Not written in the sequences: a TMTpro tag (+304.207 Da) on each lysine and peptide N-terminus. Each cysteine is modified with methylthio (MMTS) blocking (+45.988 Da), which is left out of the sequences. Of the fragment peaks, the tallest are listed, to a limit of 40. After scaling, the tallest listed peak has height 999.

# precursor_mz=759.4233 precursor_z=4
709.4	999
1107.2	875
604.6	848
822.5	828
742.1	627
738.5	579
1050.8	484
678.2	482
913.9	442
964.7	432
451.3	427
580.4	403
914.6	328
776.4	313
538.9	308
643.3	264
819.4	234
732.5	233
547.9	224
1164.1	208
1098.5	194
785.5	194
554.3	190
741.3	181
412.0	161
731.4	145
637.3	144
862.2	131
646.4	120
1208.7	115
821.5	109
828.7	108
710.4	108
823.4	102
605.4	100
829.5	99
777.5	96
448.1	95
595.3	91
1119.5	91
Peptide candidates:
- GPHLANSILFQSSGLTN[+0.9840]GIIEEK, 55%
- GPHLAN[+0.9840]SILFQSSGLTNGIIEEK, 15%
Measured neutral mass: 3033.664 Da
Marked peaks, taking the likeliest candidate: {"412.0": "y4++", "448.1": "b6++", "451.3": "y1+", "547.9": "b8++", "554.3": "y7++", "580.4": "y2+", "604.6": "b9++", "678.2": "b10++", "709.4": "y3+ or b4+", "742.1": "b11++", "776.4": "b12-H2O++ or y12++", "785.5": "b12++", "822.5": "y4+", "823.4": "y4+ M+1", "828.7": "b13++", "913.9": "b15++", "914.6": "y14++", "964.7": "b16++", "1050.8": "b18++", "1098.5": "b19-NH3++ or b19-H2O++", "1107.2": "b19++", "1164.1": "y19++ or b20++", "1208.7": "y8+"}

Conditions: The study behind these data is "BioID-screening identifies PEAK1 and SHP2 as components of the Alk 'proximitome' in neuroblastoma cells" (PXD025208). Sample from Homo sapiens. Proteins were digested with trypsin. The peptide ions were fragmented by CID; the mass spectrometer was Orbitrap Fusion Lumos. Low-resolution MS/MS; allow 0.5 m/z on fragment masses.